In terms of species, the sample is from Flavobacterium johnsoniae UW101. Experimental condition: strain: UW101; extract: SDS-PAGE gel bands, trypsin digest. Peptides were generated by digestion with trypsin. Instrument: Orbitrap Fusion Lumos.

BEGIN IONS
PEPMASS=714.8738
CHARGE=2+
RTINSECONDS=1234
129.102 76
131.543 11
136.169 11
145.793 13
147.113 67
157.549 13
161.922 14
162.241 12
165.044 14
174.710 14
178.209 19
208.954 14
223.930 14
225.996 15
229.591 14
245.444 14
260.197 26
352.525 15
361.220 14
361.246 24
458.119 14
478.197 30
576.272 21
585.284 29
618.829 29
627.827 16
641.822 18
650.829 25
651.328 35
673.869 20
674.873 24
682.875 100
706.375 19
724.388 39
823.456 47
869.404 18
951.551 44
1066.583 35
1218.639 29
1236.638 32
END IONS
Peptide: KSM[+15.9949]DKVAYETLK [firm, 99%]
Modifications: oxidation on M3
Intensity explained: 67%
Bond coverage: 8 of 11
Protein: Lipid/polyisoprenoid-binding YceI-like domain-containing protein (Fjoh_1780, A5FJ04)
Location: 90-101
Measured neutral mass: 1427.733 Da
Order not fixed by the main ion series: S2-M3, A7-E9
Matched peaks: y1-18 = 129.102 | y1 = 147.113 | y2 = 260.197 | y3 = 361.246 | b4 = 478.197 | b10-18(2+) = 576.272 | b10(2+) = 585.284 | y11-64(2+) = 618.829 | b11(2+) = 641.822 | y11(2+) = 650.829 | y11(2+) iso1 = 651.328 | precursor-64(2+) = 682.875 | y6-18 = 706.375 | y6 = 724.388 | y7 = 823.456 | y8 = 951.551 | y9 = 1066.583 | b11-64 = 1218.639